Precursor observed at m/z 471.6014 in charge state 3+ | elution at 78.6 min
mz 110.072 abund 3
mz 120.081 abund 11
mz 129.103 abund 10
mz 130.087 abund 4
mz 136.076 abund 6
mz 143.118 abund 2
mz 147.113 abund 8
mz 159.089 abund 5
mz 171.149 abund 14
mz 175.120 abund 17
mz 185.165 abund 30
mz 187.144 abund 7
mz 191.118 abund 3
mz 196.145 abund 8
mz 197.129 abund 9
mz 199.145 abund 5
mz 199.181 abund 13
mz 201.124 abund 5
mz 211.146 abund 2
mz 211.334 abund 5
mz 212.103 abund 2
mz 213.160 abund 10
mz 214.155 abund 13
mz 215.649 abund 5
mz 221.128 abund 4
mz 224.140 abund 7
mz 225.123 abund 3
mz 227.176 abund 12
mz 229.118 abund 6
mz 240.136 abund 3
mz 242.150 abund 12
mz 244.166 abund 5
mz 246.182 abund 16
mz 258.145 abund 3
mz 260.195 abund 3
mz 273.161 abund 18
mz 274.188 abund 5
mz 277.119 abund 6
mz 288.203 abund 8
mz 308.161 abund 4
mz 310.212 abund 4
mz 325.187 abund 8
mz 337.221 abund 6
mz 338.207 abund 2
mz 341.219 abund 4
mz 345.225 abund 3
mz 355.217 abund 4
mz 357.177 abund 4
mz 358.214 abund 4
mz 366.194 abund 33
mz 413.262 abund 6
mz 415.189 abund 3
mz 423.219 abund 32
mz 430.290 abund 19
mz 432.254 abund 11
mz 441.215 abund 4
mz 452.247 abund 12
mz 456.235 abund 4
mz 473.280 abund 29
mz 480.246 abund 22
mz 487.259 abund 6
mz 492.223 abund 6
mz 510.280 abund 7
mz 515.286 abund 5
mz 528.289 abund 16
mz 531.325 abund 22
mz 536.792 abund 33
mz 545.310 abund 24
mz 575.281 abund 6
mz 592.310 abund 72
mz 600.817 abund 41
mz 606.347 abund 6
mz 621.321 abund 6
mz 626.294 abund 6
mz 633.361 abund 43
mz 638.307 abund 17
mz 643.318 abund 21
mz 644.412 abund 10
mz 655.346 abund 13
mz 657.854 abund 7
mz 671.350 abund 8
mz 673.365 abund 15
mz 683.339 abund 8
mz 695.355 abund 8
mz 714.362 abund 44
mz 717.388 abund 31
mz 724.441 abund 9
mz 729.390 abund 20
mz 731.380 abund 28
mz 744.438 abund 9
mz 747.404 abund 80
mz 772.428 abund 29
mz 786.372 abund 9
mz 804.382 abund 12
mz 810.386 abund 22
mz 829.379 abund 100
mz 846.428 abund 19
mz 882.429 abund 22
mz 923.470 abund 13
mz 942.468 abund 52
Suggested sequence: VIQLIDADDRVR
Match probability: 99%
Calculated mass: 1411.7783 Da
Precursor error: +2.9 ppm
Explained intensity: 46%
Source protein: Clathrin light chain (BN1205_035190, B6KT79)
Position in protein: 270-281
Species: Toxoplasma gondii
Neutral mass: 1411.782 Da
Marked peaks: 829.379: y(7)-NH3, 592.310: y(10)-NH3++, 942.468: y(8)-NH3, 714.362: y(6)-NH3, 600.817: y(10)++, 366.194: y(6)++, 536.792: y(9)++, 185.165: a(2), 731.380: y(6), 545.310: y(4), 480.246: y(8)++, 643.318: y(5)-NH3, 430.290: y(3), 273.161: y(4)++, 175.120: y(1), 528.289: y(4)-NH3, 214.155: internal IQ-CO, 199.181: internal LI-CO, 242.150: internal IQ, 227.176: internal LI, 213.160: b(2), 413.262: y(3)-NH3, 229.118: internal ID, 201.124: internal ID-CO, 274.188: y(2), 215.649: y(3)++, 341.219: b(3), 415.189: y(7)-NH3++

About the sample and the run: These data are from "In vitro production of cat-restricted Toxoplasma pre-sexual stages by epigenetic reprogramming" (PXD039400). Species in the dataset: Homo sapiens and Toxoplasma gondii RH. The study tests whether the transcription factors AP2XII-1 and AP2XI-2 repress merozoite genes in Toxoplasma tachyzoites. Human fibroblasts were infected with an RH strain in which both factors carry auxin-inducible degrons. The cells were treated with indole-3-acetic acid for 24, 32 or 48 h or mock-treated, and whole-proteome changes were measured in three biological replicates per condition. Experimental condition: strain: RH AP2XII-1 mAID / AP2XI-2 mAID; material: infected human foreskin fibroblast cells; genotype: AP2XII-1 and AP2XI-2 conditional double knockdown (auxin-inducible degron); treatment: indole-3-acetic acid (AP2 depletion); time: 48 h; medium: DMEM with 10% fetal bovine serum. Enzyme used for proteolysis: trypsin. The measurements were made on Q Exactive HF.